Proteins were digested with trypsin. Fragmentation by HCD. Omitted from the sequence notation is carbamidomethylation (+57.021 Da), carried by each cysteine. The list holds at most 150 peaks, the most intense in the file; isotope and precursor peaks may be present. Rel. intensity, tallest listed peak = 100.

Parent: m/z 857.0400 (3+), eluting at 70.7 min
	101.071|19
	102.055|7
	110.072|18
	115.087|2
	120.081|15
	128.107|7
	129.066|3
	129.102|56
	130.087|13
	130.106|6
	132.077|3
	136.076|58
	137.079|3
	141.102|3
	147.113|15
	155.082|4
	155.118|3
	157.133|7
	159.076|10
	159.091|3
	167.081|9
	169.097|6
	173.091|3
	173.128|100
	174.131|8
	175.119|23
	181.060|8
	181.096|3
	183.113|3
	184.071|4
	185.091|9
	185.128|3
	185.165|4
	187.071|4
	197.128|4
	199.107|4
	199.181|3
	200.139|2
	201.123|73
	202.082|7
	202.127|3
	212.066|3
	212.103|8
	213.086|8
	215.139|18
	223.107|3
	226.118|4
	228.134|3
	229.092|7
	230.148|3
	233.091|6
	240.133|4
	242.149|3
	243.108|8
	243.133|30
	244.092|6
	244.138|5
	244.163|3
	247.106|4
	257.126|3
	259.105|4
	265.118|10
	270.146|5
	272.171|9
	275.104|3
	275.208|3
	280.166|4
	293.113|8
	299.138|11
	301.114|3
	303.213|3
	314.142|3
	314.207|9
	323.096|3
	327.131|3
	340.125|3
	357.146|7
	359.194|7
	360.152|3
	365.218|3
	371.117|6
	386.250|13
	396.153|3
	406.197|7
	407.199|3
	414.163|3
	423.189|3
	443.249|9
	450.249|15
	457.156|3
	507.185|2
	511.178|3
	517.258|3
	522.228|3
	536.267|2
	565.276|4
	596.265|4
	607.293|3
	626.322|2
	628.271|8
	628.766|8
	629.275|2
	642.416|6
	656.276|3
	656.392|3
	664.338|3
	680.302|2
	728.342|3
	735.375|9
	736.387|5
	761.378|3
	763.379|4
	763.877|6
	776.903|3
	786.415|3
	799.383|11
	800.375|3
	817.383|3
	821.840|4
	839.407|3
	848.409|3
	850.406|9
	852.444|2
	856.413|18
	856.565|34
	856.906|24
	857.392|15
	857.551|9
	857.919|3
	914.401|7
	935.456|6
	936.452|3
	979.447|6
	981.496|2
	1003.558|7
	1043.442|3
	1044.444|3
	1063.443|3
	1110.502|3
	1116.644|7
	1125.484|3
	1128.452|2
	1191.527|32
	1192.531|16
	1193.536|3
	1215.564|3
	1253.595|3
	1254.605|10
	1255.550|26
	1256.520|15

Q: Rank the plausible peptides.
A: TVIEYYSASNGEPDEDAYDM[+15.9949]RK
Estimated confidence: 99%

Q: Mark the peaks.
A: 102.055 [imm E], 129.102 [y1-H2O], 130.087 [y1-NH3], 130.106 [y1-H2O 13C], 136.076 [imm Y], 137.079 [imm Y 13C], 147.113 [y1], 173.128 [a2], 174.131 [a2 13C], 183.113 [b2-H2O], 201.123 [b2], 202.127 [b2 13C], 259.105 [int. SNG], 301.114 [int. NGE], 303.213 [y2], 314.207 [b3], 360.152 [int. SASN], 386.250 [y3-CH4SO], 396.153 [int. YYS-H2O], 406.197 [int. IEY], 407.199 [int. IEY 13C], 414.163 [int. YYS], 443.249 [b4], 450.249 [y3], 457.156 [int. PDED], 522.228 [y8(2+)], 565.276 [y4], 596.265 [y10-CH4SO(2+)], 628.271 [y10(2+)], 664.338 [y5-CH4SO], 728.342 [y5], 735.375 [y6-CH4SO], 799.383 [y6], 821.840 [y14(2+)], 850.406 [y7-CH4SO], 914.401 [y7], 979.447 [y8-CH4SO], 1043.442 [y8], 1044.444 [y8 13C], 1110.502 [b10-H2O], 1128.452 [y19(2+)], 1191.527 [y10-CH4SO], 1192.531 [y10-CH4SO 13C], 1193.536 [y10-CH4SO 13C2]

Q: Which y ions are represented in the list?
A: y1, y2, y3, y4, y5, y6, y7, y8, y10, y14 and y19.

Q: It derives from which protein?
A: N-alpha-acetyltransferase 20 (NAA20, P61599), residues 133 to 154.